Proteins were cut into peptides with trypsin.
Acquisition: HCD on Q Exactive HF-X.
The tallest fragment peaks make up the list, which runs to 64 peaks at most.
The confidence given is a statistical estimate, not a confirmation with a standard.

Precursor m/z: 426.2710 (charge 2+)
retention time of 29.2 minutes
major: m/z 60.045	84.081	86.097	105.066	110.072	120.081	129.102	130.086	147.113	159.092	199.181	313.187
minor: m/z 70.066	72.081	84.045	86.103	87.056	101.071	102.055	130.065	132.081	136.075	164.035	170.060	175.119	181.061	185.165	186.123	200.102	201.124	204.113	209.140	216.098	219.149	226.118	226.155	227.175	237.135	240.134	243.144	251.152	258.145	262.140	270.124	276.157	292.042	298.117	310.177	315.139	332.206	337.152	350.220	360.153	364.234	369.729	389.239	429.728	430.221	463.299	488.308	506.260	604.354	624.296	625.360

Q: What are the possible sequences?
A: IIHVLEK (almost certain)

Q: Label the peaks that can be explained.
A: 72.081 [imm(V)], 84.045 [imm(E-H2O)], 84.081 [imm(K-NH3)], 86.097 [imm(L/I)], 102.055 [imm(E)], 110.072 [imm(H)], 129.102 [y1-H2O], 130.086 [y1-NH3], 147.113 [y1], 199.181 [a2], 227.175 [b2], 258.145 [y2-H2O], 276.157 [y2], 313.187 [y5^2], 350.220 [internal-IHV], 364.234 [b3], 369.729 [y6^2], 389.239 [y3], 463.299 [b4], 488.308 [y4], 625.360 [y5]

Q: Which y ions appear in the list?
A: y1, y2, y3, y4, y5 and y6.